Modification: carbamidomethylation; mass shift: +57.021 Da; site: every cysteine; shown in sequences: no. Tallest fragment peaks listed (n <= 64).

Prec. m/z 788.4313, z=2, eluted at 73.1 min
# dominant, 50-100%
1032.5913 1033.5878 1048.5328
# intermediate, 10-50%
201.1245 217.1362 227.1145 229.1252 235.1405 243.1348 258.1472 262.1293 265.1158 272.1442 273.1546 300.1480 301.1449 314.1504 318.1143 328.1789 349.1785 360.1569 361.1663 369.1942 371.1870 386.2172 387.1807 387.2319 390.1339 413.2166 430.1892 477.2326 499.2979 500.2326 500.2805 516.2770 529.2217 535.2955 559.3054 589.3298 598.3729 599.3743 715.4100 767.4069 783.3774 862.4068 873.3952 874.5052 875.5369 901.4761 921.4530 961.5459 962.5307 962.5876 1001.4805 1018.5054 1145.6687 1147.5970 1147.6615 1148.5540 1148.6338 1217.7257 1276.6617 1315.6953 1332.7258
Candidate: IMDAIASYLVLPNR 99%
Calculated monoisotopic mass: 1574.8490 Da
Precursor mass error: -0.6 ppm
Cleavages seen: 8 of 13
Observed mass: 1574.848 Da
Assignments:
* 386.22 = y3
* 499.30 = y4
* 598.37 = y5
* 874.51 = y7
* 961.55 = y8
* 1032.59 = y9
* 1145.67 = y10
* 360.16 = b3
* 369.19 = y3-17
* 217.14 = a2

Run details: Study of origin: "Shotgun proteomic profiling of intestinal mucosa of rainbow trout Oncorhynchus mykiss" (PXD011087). The biological source of the sample is Oncorhynchus mykiss. The sample: material: posterior intestinal mucosa; treatment: Yersinia ruckeri biotype 2 (A7959-11) bath exposure; time: 3 days post exposure; extract: FASP tryptic digest. The sample was digested using trypsin. Measured on TripleTOF 5600.